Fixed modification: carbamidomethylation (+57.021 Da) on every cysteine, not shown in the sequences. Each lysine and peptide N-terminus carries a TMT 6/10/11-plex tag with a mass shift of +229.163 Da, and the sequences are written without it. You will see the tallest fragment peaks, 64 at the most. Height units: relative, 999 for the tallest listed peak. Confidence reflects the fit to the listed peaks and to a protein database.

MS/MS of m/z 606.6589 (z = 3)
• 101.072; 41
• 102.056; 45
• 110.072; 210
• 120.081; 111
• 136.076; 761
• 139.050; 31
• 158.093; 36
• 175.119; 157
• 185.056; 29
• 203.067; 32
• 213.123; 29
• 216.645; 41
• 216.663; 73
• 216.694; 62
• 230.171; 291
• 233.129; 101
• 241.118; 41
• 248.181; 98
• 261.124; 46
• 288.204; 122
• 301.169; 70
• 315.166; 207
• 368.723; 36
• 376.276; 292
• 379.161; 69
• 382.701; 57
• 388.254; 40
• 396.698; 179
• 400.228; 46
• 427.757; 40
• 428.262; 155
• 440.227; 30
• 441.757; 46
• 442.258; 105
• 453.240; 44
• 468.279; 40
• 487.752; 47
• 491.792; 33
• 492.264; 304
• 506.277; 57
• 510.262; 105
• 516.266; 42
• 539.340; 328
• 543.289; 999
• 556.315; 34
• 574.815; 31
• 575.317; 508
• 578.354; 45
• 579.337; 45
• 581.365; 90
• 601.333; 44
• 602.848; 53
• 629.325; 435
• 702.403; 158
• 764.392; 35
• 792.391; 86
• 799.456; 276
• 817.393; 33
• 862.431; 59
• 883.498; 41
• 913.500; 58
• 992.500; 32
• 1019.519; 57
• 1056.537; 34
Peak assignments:
- y1 +K, 376.276
- y2 +Y, 539.340
- y3 +Y, 702.403
- y4 +P, 799.456
- y4^2, 400.228
- y5 +N, 913.500
- b2 +FD, 492.264
- b3 +H, 629.325
- b3^2, 315.166
- b4 +Y, 792.391
- b4^2, 396.698
- b5^2 +L, 453.240
- b6 +N, 1019.519
- b6^2, 510.262
- a3, 601.333
- a4, 764.392
- internal-PY-CO, 233.129
- internal-PY, 261.124
- imm(H), 110.072
- imm(F), 120.081
- imm(Y), 136.076
- cleaved tag, 230.171
Assignment: FDHYLNPYYK (99%)
Mods: only the fixed ones; Elemental formula: C83[13C]8H126N16[15N]2O21; Calculated monoisotopic mass: 1816.9554 Da; Mass error: -0.3 ppm; Intensity explained: 53%; Bond coverage: 8 of 9; Order not shown by the fragments: F1-D2

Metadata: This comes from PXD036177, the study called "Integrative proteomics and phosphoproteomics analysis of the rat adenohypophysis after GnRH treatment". Sampled organism(s): Rattus norvegicus. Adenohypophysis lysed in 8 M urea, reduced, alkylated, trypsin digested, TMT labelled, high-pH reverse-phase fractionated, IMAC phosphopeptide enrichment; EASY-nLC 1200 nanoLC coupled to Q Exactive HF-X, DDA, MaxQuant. Experimental condition: material: adenohypophysis; multiplexed conditions: negative control and GnRH (gonadorelin) treated. Enzymatic digestion was performed using trypsin. Fragmentation = HCD.